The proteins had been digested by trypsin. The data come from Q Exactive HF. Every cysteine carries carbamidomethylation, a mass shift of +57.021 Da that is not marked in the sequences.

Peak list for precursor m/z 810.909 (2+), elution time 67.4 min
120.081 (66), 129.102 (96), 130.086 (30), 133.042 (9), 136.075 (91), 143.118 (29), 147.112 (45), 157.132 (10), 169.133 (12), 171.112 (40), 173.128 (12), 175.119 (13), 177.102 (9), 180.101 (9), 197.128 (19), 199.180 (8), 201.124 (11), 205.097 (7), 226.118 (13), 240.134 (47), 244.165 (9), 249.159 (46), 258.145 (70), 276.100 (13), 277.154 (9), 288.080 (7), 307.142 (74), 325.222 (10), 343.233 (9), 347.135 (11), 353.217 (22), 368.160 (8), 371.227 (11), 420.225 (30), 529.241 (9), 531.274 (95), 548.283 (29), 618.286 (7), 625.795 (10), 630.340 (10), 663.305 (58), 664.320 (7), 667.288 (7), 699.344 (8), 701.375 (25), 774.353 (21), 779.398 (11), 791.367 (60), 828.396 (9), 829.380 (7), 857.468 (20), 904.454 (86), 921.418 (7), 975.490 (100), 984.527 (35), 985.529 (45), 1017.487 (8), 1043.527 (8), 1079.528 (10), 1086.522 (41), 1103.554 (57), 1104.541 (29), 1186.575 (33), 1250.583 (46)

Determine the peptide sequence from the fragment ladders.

The precursor appears at m/z 810.909 with charge 2+; its neutral mass is 1619.803 Da.

Reading from the C-terminal end, the y series starts at water plus a proton (19.018):
y1 147.112: +128.094 = K
y2 307.142: +160.030 = C(+57.02)
y3 420.225: +113.083 = L/I
y4 548.283: +128.058 = Q
y5 663.305: +115.022 = D
y6 791.367: +128.062 = Q
y7 904.454: +113.087 = L/I
y8 975.490: +71.036 = A
y9 1103.554: +128.064 = Q
y10 1250.583: +147.029 = M(+15.99)
Last y ion to whole peptide (MH+): 370.23 = unidentified residues

b ions: N-terminus first, starting mass one proton (1.007):
b2 171.112: +170.105 = possibly A + V, or G + L/I (order not shown)
b3 258.145: +87.033 = S
b4 371.227: +113.082 = L/I

Combined: [gap 170.105]SLM(ox)QALQDQLCK. These steps give only the mass of each gap. Read L as L or I.

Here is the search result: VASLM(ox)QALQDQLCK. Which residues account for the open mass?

VA weighs 170.106, for the gap of 170.105.
Its calculated mass is 1619.801 Da, and the precursor gives 1619.803.

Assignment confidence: high, 99%
Peaks accounted for:
mz,ion
147.112,y1+ +K
307.142,y2+ +C
420.225,y3+ +L
548.283,y4+ +Q
663.305,y5+ +D
791.367,y6+ +Q
904.454,y7+ +L
975.490,y8+ +A
1103.554,y9+ +Q
1250.583,y10+ +M(ox)
625.795,y10++
171.112,b2+ +VA
258.145,b3+ +S
371.227,b4+ +L
129.102,y1-H2O+
130.086,y1-NH3+
774.353,y6-NH3+
1086.522,y9-NH3+
240.134,b3-H2O+
353.217,b4-H2O+
699.344,b7-H2O+
143.118,a2+
343.233,a4+
173.128,internal-SL-CO
201.124,internal-SL
276.100,internal-M(ox)Q
347.135,internal-M(ox)QA
133.042,imm C(cam)